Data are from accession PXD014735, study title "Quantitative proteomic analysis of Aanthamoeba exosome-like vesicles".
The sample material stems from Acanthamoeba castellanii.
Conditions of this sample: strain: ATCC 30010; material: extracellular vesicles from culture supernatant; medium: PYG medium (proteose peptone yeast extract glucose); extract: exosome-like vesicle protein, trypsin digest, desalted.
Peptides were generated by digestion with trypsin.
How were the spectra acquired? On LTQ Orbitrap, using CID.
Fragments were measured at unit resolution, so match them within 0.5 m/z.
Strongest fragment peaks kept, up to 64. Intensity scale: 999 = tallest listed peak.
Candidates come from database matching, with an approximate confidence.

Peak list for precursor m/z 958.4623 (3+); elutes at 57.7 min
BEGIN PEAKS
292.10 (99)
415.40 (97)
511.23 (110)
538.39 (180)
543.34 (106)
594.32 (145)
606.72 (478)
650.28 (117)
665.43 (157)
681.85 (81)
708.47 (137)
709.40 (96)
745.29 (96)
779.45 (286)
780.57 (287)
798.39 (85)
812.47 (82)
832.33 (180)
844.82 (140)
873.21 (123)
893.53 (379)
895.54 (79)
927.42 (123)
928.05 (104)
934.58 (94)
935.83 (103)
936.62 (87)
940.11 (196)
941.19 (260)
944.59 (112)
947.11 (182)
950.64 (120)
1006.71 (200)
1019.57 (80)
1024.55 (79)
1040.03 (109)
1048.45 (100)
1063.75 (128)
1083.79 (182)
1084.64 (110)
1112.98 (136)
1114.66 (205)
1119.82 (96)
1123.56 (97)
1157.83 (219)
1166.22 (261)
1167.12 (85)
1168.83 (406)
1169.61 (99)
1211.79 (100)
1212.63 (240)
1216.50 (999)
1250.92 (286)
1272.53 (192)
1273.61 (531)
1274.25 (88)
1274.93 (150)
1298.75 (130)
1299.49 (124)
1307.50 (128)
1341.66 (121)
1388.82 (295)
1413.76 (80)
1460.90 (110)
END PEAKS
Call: GTTAIVSNFGLHDFDSPYGDAGLYLSR
ID confidence: 0.90
Also possible: none
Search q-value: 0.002; Protein: Leucine-binding protein domain-containing protein (ACA1_279470, L8H749); Protein positions: 68-94; Protein's organism: Acanthamoeba castellanii; Measured neutral mass: 2872.365 Da
Fragment ions: {"606.72": "y11^2", "1168.83": "b23^2", "779.45": "y7", "1166.22": "y21^2", "1114.66": "y10", "1272.53": "y23^2", "1083.79": "b21^2", "832.33": "b16^2", "538.39": "y4", "708.47": "y6", "1298.75": "y12", "1460.90": "b14", "543.34": "b6", "1048.45": "b20^2", "1211.79": "y11", "934.58": "y9-NH3", "1413.76": "y13"}